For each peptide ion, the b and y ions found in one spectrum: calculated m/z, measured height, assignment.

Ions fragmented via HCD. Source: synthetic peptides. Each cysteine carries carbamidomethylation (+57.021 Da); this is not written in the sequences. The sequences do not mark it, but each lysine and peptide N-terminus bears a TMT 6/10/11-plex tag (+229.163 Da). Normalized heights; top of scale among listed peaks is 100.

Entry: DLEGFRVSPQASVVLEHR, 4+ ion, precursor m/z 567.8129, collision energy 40
<peak mz="156.593" i="3"/> (y_2 2+)
<peak mz="175.119" i="41"/> (y_1)
<peak mz="277.656" i="5"/> (y_4 2+)
<peak mz="312.178" i="65"/> (y_2)
<peak mz="327.190" i="5"/> (y_5 2+)
<peak mz="345.197" i="17"/> (b_1)
<peak mz="441.220" i="32"/> (y_3)
<peak mz="458.281" i="19"/> (b_2)
<peak mz="474.261" i="20"/> (b_6 2+)
<peak mz="523.795" i="10"/> (b_7 2+)
<peak mz="554.305" i="76"/> (y_4)
<peak mz="567.311" i="100"/> (b_8 2+)
<peak mz="568.315" i="15"/> (y_10 2+)
<peak mz="587.324" i="13"/> (b_3)
<peak mz="615.838" i="5"/> (b_9 2+)
<peak mz="644.345" i="8"/> (b_4)
<peak mz="653.373" i="76"/> (y_5)
<peak mz="679.867" i="82"/> (b_10 2+)
<peak mz="715.385" i="33"/> (b_11 2+)
<peak mz="752.441" i="23"/> (y_6)
<peak mz="758.901" i="53"/> (b_12 2+)
<peak mz="791.414" i="5"/> (b_5)
<peak mz="808.436" i="11"/> (b_13 2+)
<peak mz="839.473" i="20"/> (y_7)
<peak mz="857.970" i="2"/> (b_14 2+)
<peak mz="910.510" i="11"/> (y_8)
<peak mz="1133.615" i="1"/> (b_8)
<peak mz="1358.727" i="2"/> (b_10)
<peak mz="1516.796" i="1"/> (b_12)

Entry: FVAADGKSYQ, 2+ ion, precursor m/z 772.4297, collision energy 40
<peak mz="147.076" i="6"/> (y_1)
<peak mz="310.140" i="3"/> (y_2)
<peak mz="377.239" i="100"/> (b_1)
<peak mz="476.307" i="50"/> (b_2)
<peak mz="547.344" i="37"/> (b_3)
<peak mz="574.347" i="6"/> (b_7 2+)
<peak mz="617.863" i="7"/> (b_8 2+)
<peak mz="618.381" i="19"/> (b_4)
<peak mz="699.395" i="3"/> (b_9 2+)
<peak mz="733.408" i="37"/> (b_5)
<peak mz="754.430" i="4"/> (y_4)
<peak mz="790.430" i="6"/> (b_6)
<peak mz="811.451" i="36"/> (y_5)
<peak mz="926.478" i="7"/> (y_6)
<peak mz="997.515" i="7"/> (y_7)
<peak mz="1068.552" i="11"/> (y_8)
<peak mz="1167.621" i="5"/> (y_9)

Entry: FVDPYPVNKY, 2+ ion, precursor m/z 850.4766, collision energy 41
<peak mz="377.239" i="64"/> (b_1)
<peak mz="476.307" i="25"/> (b_2)
<peak mz="539.339" i="15"/> (y_2)
<peak mz="591.334" i="100"/> (b_3)
<peak mz="653.382" i="24"/> (y_3)
<peak mz="688.387" i="7"/> (b_4)
<peak mz="752.450" i="4"/> (y_4)
<peak mz="849.503" i="42"/> (y_5)
<peak mz="851.450" i="10"/> (b_5)
<peak mz="1012.567" i="5"/> (y_6)
<peak mz="1109.619" i="13"/> (y_7)
<peak mz="1224.646" i="1"/> (y_8)

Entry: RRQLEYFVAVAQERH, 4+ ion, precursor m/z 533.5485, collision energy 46
<peak mz="156.077" i="100"/> (y_1)
<peak mz="156.593" i="1"/> (y_2 2+)
<peak mz="271.690" i="3"/> (b_2 2+)
<peak mz="304.857" i="22"/> (b_5 3+)
<peak mz="312.178" i="10"/> (y_2)
<peak mz="320.662" i="4"/> (y_5 2+)
<peak mz="335.719" i="4"/> (b_3 2+)
<peak mz="359.212" i="5"/> (b_6 3+)
<peak mz="386.271" i="3"/> (b_1)
<peak mz="392.261" i="6"/> (b_4 2+)
<peak mz="441.220" i="11"/> (y_3)
<peak mz="456.782" i="78"/> (b_5 2+)
<peak mz="538.314" i="41"/> (b_6 2+)
<peak mz="542.372" i="2"/> (b_2)
<peak mz="569.279" i="18"/> (y_4)
<peak mz="611.848" i="53"/> (b_7 2+)
<peak mz="640.316" i="30"/> (y_5)
<peak mz="661.383" i="25"/> (b_8 2+)
<peak mz="696.901" i="9"/> (b_9 2+)
<peak mz="739.385" i="10"/> (y_6)
<peak mz="746.435" i="2"/> (b_10 2+)
<peak mz="810.422" i="7"/> (y_7)
<peak mz="909.490" i="2"/> (y_8)
<peak mz="1075.621" i="2"/> (b_6)
<peak mz="1222.689" i="2"/> (b_7)